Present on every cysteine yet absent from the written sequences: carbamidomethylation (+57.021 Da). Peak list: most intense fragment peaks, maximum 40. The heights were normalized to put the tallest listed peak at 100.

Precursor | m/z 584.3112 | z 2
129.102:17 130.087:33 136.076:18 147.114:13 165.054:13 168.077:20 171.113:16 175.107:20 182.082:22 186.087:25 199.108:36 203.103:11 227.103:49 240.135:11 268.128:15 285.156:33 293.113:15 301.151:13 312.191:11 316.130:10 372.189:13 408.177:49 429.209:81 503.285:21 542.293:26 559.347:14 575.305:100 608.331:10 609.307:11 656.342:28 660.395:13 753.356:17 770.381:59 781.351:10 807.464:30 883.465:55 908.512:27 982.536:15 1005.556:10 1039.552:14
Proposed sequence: QGVLNNIGAD[Dehydrated]GK
ID confidence: high, 85%
Other contenders: other (very low, 15%)
Molecular formula: C49H82N16O17
Calculated mass: 1166.6044 Da
Precursor mass error: +3.0 ppm
Matched intensity: 60%
Protein match: glucan 1,4-alpha-glucosidase (AO090003000321, Q2ULP9)
Protein positions: 43-54
Neutral mass: 1166.608 Da
Residues whose order the peaks leave open: D10-G11
Fragment assignments: y1 = 147.114; y3 = 301.151; y4 = 372.189; y5 = 429.209; y6 = 542.293; y7 = 656.342; y8 = 770.381; y9 = 883.465; y10 = 982.536; y11 = 1039.552; b2 = 186.087; b3 = 285.156; y1-18 = 129.102; y1-17 = 130.087; y8-17 = 753.356; b2-18 = 168.077; b3-17 = 268.128; b6-17 = 609.307; precursor-18^2+ = 575.305; int(IG) = 171.113

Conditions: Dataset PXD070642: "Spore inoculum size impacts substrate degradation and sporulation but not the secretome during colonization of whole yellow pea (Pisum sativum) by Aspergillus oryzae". The study covers Lathyrus oleraceus and Aspergillus oryzae RIB40. The sample: material: aqueous extract of colonized pea; time: 7 days; medium: whole yellow pea (solid-state fermentation). Digestion enzyme: trypsin. Measured on Orbitrap Exploris 480.